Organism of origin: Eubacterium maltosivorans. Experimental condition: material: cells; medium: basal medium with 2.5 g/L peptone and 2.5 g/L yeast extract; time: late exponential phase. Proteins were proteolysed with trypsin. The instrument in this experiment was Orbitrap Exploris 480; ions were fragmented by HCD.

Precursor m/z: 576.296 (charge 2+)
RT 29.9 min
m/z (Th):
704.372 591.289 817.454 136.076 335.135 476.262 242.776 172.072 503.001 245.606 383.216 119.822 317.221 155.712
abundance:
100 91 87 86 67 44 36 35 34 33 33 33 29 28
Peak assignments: y6+ at 704.372; y5+ at 591.289; y7+ at 817.454; immonium Y at 136.076; b3+ at 335.135; y4+ at 476.262; b2+ at 172.072
Possible peptides:
* NGYLLDGFPR - 99%
Modifications: none | Monoisotopic mass: 1150.5771 Da | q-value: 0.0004 | Measured neutral mass: 1150.577 Da | Stretches of unproven order: N1-G2, G7-R10